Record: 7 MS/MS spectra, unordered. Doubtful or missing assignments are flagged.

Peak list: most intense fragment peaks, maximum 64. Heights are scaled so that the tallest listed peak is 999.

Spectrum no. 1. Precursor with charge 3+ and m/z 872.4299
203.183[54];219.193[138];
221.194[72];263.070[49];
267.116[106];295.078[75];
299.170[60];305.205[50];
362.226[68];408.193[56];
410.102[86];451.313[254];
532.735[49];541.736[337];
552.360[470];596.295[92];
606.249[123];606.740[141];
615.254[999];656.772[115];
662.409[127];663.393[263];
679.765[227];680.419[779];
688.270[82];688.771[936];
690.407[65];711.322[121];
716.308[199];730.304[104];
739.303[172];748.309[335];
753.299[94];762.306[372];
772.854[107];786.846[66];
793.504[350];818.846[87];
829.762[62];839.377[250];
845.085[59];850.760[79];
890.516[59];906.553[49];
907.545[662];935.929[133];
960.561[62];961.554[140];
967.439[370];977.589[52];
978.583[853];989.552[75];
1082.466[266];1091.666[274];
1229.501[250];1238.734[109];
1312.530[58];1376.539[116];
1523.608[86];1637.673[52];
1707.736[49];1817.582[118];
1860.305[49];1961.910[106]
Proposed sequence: [iTRAQ8plex]-GSM[Oxidation]DQQDM[Oxidation]M[Oxidation]FLANIQTK[iTRAQ8plex] with an M+1 precursor (prob. 99%)
Modifications: an iTRAQ 8-plex tag on the N-terminus, oxidation on M3, oxidation on M8, oxidation on M9 and an iTRAQ 8-plex tag on K17 | Calculated mass: 2613.2698 Da | Share of listed intensity explained: 52% | Neutral mass: 2614.268 Da (M+1 peak)
Marked peaks:
203.183[54] ?;219.193[138] ?;
221.194[72] ?;263.070[49] internal-M[Oxidation]D;
267.116[106] ?;295.078[75] internal-M[Oxidation]M[Oxidation];
299.170[60] internal-LAN;305.205[50] ?;
362.226[68] ?;408.193[56] internal-M[Oxidation]FL;
410.102[86] internal-DM[Oxidation]M[Oxidation];451.313[254] y1;
532.735[49] ?;541.736[337] ?;
552.360[470] y2;596.295[92] b3;
606.249[123] ?;606.740[141] ?;
615.254[999] ?;656.772[115] ?;
662.409[127] y3-18;663.393[263] y3-17;
679.765[227] ?;680.419[779] y3;
688.270[82] ?;688.771[936] ?;
690.407[65] ?;711.322[121] b4;
716.308[199] ?;730.304[104] ?;
739.303[172] ?;748.309[335] ?;
753.299[94] ?;762.306[372] ?;
772.854[107] ?;786.846[66] ?;
793.504[350] y4;818.846[87] ?;
829.762[62] ?;839.377[250] b5;
845.085[59] ?;850.760[79] precursor-64(3+);
890.516[59] y5-17;906.553[49] ?;
907.545[662] y5;935.929[133] ?;
960.561[62] y6-18;961.554[140] y6-17;
967.439[370] b6;977.589[52] ?;
978.583[853] y6;989.552[75] ?;
1082.466[266] b7;1091.666[274] y7;
1229.501[250] b8;1238.734[109] y8;
1312.530[58] b9-64;1376.539[116] b9;
1523.608[86] b10;1637.673[52] ?;
1707.736[49] b12;1817.582[118] ?;
1860.305[49] ?;1961.910[106] ?

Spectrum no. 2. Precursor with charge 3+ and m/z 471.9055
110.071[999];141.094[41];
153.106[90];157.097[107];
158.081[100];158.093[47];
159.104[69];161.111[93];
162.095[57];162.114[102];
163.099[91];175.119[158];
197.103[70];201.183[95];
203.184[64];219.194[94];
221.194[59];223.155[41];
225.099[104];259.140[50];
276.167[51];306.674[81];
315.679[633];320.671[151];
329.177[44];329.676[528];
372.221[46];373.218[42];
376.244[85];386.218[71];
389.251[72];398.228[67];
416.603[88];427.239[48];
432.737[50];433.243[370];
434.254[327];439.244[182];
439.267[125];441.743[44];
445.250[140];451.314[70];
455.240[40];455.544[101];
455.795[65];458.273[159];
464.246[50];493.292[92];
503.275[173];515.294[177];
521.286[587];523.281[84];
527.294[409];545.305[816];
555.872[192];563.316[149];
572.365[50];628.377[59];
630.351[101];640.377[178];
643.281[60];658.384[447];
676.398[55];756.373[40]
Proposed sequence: [iTRAQ8plex]-ESHISS[Phospho]ITR (prob. 85%) / [iTRAQ8plex]-ESHIS[Phospho]SITR (prob. 10%)
These differ only in where the modification sits.
Modifications: an iTRAQ 8-plex tag on the N-terminus and phosphorylation on S6 | Calculated mass: 1412.6968 Da | Mass error: -1.5 ppm | Share of listed intensity explained: 55% | Neutral mass: 1412.695 Da
Marked peaks under the best match:
110.071[999] immonium H;141.094[41] ?;
153.106[90] ?;157.097[107] ?;
158.081[100] ?;158.093[47] y1-17;
159.104[69] ?;161.111[93] ?;
162.095[57] ?;162.114[102] ?;
163.099[91] ?;175.119[158] y1;
197.103[70] internal-SH-28;201.183[95] ?;
203.184[64] ?;219.194[94] ?;
221.194[59] ?;223.155[41] ?;
225.099[104] internal-SH;259.140[50] y2-17;
276.167[51] y2;306.674[81] ?;
315.679[633] ?;320.671[151] b3-18(2+);
329.177[44] ?;329.676[528] b3(2+);
372.221[46] y3-17;373.218[42] ?;
376.244[85] ?;386.218[71] b4(2+);
389.251[72] y3;398.228[67] y7-98(2+);
416.603[88] ?;427.239[48] ?;
432.737[50] ?;433.243[370] ?;
434.254[327] b1;439.244[182] precursor-98(3+);
439.267[125] ?;441.743[44] y8-98(2+);
445.250[140] ?;451.314[70] ?;
455.240[40] ?;455.544[101] ?;
455.795[65] ?;458.273[159] y4-98;
464.246[50] b6-98(2+);493.292[92] a2;
503.275[173] b2-18;515.294[177] ?;
521.286[587] b2;523.281[84] ?;
527.294[409] ?;545.305[816] y5-98;
555.872[192] ?;563.316[149] ?;
572.365[50] ?;628.377[59] ?;
630.351[101] a3;640.377[178] ?;
643.281[60] y5;658.384[447] y6-98;
676.398[55] ?;756.373[40] y6

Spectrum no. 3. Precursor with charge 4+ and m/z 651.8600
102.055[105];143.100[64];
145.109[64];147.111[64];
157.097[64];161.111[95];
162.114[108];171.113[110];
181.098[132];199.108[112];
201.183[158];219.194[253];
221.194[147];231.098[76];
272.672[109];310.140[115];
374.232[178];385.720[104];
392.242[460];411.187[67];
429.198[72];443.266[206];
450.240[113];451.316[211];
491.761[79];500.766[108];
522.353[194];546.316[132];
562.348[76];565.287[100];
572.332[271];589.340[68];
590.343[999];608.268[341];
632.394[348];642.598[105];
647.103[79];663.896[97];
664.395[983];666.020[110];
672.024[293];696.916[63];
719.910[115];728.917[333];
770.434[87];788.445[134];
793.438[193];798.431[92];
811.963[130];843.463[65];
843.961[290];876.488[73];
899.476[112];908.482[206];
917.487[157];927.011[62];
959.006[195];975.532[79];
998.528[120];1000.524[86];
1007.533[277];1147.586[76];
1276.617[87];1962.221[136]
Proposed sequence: [iTRAQ8plex]-SPTPTETEEPK[iTRAQ8plex]M[Oxidation]EAK[iTRAQ8plex] with an M+1 precursor (prob. 98%)
Modifications: an iTRAQ 8-plex tag on the N-terminus, an iTRAQ 8-plex tag on K11, oxidation on M12 and an iTRAQ 8-plex tag on K15 | Calculated mass: 2602.3928 Da | Share of listed intensity explained: 72% | Neutral mass: 2603.411 Da (M+1 peak)
Marked peaks:
102.055[105] immonium E;143.100[64] ?;
145.109[64] ?;147.111[64] ?;
157.097[64] ?;161.111[95] ?;
162.114[108] ?;171.113[110] internal-PT-28;
181.098[132] internal-PT-18;199.108[112] internal-PT;
201.183[158] ?;219.194[253] ?;
221.194[147] ?;231.098[76] internal-TE;
272.672[109] ?;310.140[115] ?;
374.232[178] ?;385.720[104] ?;
392.242[460] b1;411.187[67] ?;
429.198[72] internal-TPTE;443.266[206] y6(3+);
450.240[113] ?;451.316[211] y1;
491.761[79] ?;500.766[108] ?;
522.353[194] y2;546.316[132] ?;
562.348[76] a3;565.287[100] ?;
572.332[271] b3-18;589.340[68] ?;
590.343[999] b3;608.268[341] ?;
632.394[348] y6-64(2+);642.598[105] ?;
647.103[79] precursor-18(4+);663.896[97] ?;
664.395[983] y6(2+);666.020[110] ?;
672.024[293] y12(3+);696.916[63] y7-64(2+);
719.910[115] y7-18(2+);728.917[333] y7(2+);
770.434[87] b5-18;788.445[134] b5;
793.438[193] y8(2+);798.431[92] y4;
811.963[130] y9-64(2+);843.463[65] ?;
843.961[290] y9(2+);876.488[73] y10-64(2+);
899.476[112] b6-18;908.482[206] y10(2+);
917.487[157] b6;927.011[62] y11-64(2+);
959.006[195] y11(2+);975.532[79] y12-64(2+);
998.528[120] y12-18(2+);1000.524[86] b7-18;
1007.533[277] y12(2+);1147.586[76] b8;
1276.617[87] b9;1962.221[136] ?

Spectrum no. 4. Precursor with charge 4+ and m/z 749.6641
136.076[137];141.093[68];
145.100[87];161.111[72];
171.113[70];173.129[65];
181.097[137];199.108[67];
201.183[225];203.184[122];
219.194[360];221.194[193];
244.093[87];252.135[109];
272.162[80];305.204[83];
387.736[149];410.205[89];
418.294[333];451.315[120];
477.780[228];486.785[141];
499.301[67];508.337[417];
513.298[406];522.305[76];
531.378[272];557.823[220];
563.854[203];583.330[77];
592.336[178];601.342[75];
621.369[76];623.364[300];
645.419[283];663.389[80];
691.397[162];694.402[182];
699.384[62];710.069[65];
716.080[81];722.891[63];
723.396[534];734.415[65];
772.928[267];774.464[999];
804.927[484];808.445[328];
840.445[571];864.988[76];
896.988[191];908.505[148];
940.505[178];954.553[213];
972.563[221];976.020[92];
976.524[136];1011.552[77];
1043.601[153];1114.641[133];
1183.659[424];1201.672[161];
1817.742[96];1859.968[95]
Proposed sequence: no confident match
Neutral mass: 2994.627 Da

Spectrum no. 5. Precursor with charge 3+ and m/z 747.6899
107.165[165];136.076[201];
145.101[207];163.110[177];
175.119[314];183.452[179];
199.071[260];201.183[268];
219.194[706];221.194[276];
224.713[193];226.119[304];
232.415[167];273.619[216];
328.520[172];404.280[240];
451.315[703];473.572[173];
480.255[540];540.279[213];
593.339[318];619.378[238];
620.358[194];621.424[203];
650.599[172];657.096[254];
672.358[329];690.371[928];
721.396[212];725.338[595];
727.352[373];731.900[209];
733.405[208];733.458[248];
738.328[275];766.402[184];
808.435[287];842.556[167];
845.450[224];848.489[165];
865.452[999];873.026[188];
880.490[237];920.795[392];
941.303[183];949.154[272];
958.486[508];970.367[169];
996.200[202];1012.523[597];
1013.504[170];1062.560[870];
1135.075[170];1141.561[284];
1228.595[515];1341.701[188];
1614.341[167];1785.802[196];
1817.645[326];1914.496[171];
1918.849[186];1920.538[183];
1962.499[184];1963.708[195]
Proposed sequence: [iTRAQ8plex]-TNST[Phospho]PQSEFGSQLSAFR (prob. 40%) / [iTRAQ8plex]-TNS[Phospho]TPQSEFGSQLSAFR (prob. 40%) / [iTRAQ8plex]-T[Phospho]NSTPQSEFGSQLSAFR (prob. 20%)
These differ only in where the modification sits.
Neutral mass: 2240.048 Da
Marked peaks under the best match:
107.165[165] ?;136.076[201] ?;
145.101[207] ?;163.110[177] ?;
175.119[314] y1;183.452[179] ?;
199.071[260] ?;201.183[268] ?;
219.194[706] ?;221.194[276] ?;
224.713[193] ?;226.119[304] ?;
232.415[167] ?;273.619[216] ?;
328.520[172] ?;404.280[240] ?;
451.315[703] ?;473.572[173] ?;
480.255[540] y4;540.279[213] ?;
593.339[318] y5;619.378[238] ?;
620.358[194] ?;621.424[203] ?;
650.599[172] ?;657.096[254] ?;
672.358[329] ?;690.371[928] b4-98;
721.396[212] y6;725.338[595] ?;
727.352[373] y13(2+);731.900[209] ?;
733.405[208] ?;733.458[248] ?;
738.328[275] ?;766.402[184] ?;
808.435[287] y7;842.556[167] ?;
845.450[224] ?;848.489[165] ?;
865.452[999] y8;873.026[188] ?;
880.490[237] ?;920.795[392] ?;
941.303[183] ?;949.154[272] ?;
958.486[508] ?;970.367[169] ?;
996.200[202] ?;1012.523[597] y9;
1013.504[170] ?;1062.560[870] ?;
1135.075[170] ?;1141.561[284] y10;
1228.595[515] y11;1341.701[188] ?;
1614.341[167] ?;1785.802[196] ?;
1817.645[326] ?;1914.496[171] ?;
1918.849[186] ?;1920.538[183] ?;
1962.499[184] ?;1963.708[195] ?

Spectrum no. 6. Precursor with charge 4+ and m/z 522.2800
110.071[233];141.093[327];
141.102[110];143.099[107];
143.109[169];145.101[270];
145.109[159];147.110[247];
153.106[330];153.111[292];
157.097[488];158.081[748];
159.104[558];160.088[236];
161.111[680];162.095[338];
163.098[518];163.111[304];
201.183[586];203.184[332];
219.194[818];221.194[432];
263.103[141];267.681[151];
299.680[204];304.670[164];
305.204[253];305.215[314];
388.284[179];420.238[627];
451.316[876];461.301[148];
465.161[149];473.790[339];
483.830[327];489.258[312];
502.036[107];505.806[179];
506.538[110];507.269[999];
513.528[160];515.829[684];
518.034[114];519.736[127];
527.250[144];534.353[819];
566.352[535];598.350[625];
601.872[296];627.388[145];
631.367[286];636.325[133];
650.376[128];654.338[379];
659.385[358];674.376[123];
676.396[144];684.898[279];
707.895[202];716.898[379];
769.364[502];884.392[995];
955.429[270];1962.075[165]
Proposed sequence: [iTRAQ8plex]-DSFDDATK[iTRAQ8plex]M[Oxidation]K[iTRAQ8plex] (prob. 99%)
Modifications: an iTRAQ 8-plex tag on the N-terminus, an iTRAQ 8-plex tag on K8, oxidation on M9 and an iTRAQ 8-plex tag on K10 | Calculated mass: 2085.1180 Da | Mass error: -13.0 ppm | Share of listed intensity explained: 49% | Neutral mass: 2085.091 Da
Marked peaks:
110.071[233] ?;141.093[327] ?;
141.102[110] ?;143.099[107] ?;
143.109[169] ?;145.101[270] ?;
145.109[159] ?;147.110[247] ?;
153.106[330] ?;153.111[292] ?;
157.097[488] ?;158.081[748] ?;
159.104[558] ?;160.088[236] ?;
161.111[680] ?;162.095[338] ?;
163.098[518] ?;163.111[304] ?;
201.183[586] ?;203.184[332] ?;
219.194[818] ?;221.194[432] ?;
263.103[141] ?;267.681[151] y2-64(2+);
299.680[204] y2(2+);304.670[164] ?;
305.204[253] ?;305.215[314] whole tag;
388.284[179] ?;420.238[627] b1;
451.316[876] y1;461.301[148] ?;
465.161[149] internal-SFDD;473.790[339] ?;
483.830[327] y3-64(2+);489.258[312] b2-18;
502.036[107] ?;505.806[179] ?;
506.538[110] ?;507.269[999] b2;
513.528[160] ?;515.829[684] y3(2+);
518.034[114] precursor-17(4+);519.736[127] ?;
527.250[144] ?;534.353[819] y2-64;
566.352[535] y4(2+);598.350[625] y2;
601.872[296] y5(2+);627.388[145] y6-64(2+);
631.367[286] ?;636.325[133] b3-18;
650.376[128] y6-18(2+);654.338[379] b3;
659.385[358] y6(2+);674.376[123] ?;
676.396[144] ?;684.898[279] y7-64(2+);
707.895[202] y7-18(2+);716.898[379] y7(2+);
769.364[502] b4;884.392[995] b5;
955.429[270] b6;1962.075[165] ?

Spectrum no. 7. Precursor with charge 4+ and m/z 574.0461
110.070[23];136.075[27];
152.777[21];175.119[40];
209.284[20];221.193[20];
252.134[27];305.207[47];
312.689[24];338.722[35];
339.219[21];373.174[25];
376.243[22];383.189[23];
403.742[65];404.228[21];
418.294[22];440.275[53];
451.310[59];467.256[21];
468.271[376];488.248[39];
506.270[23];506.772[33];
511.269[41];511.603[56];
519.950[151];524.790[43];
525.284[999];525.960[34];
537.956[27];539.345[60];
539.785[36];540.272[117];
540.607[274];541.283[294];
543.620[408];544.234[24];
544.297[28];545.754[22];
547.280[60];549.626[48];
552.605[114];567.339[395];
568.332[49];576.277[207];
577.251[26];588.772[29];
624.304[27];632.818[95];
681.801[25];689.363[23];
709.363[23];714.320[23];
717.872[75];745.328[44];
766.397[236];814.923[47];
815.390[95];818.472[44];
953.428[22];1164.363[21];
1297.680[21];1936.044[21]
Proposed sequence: [iTRAQ8plex]-YVPPGLDASAEDS[Phospho]RK[iTRAQ8plex] (prob. 95%)
Modifications: an iTRAQ 8-plex tag on the N-terminus, phosphorylation on S13 and an iTRAQ 8-plex tag on K15 | Calculated mass: 2292.1613 Da | Mass error: -2.6 ppm | Share of listed intensity explained: 38% | Neutral mass: 2292.155 Da
Marked peaks:
110.070[23] ?;136.075[27] immonium Y;
152.777[21] ?;175.119[40] ?;
209.284[20] ?;221.193[20] ?;
252.134[27] internal-PPG;305.207[47] whole tag;
312.689[24] ?;338.722[35] y3-98(2+);
339.219[21] y3-98(2+) M+1;373.174[25] ?;
376.243[22] ?;383.189[23] internal-PGLD;
403.742[65] ?;404.228[21] ?;
418.294[22] ?;440.275[53] a1;
451.310[59] y1;467.256[21] ?;
468.271[376] b1;488.248[39] ?;
506.270[23] ?;506.772[33] ?;
511.269[41] ?;511.603[56] ?;
519.950[151] ?;524.790[43] ?;
525.284[999] ?;525.960[34] ?;
537.956[27] ?;539.345[60] a2;
539.785[36] y7-98(2+);540.272[117] ?;
540.607[274] ?;541.283[294] ?;
543.620[408] ?;544.234[24] ?;
544.297[28] ?;545.754[22] ?;
547.280[60] ?;549.626[48] ?;
552.605[114] ?;567.339[395] b2;
568.332[49] ?;576.277[207] y13(3+);
577.251[26] ?;588.772[29] y7(2+);
624.304[27] y8(2+);632.818[95] y9-98(2+);
681.801[25] y9(2+);689.363[23] y10-98(2+);
709.363[23] ?;714.320[23] ?;
717.872[75] y11-98(2+);745.328[44] ?;
766.397[236] y12-98(2+);814.923[47] y13-98(2+);
815.390[95] y12(2+);818.472[44] b5;
953.428[22] ?;1164.363[21] ?;
1297.680[21] ?;1936.044[21] ?

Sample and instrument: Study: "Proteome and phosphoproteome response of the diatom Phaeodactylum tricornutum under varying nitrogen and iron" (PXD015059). The sample comes from Phaeodactylum tricornutum. Source instrument: LTQ Orbitrap Velos.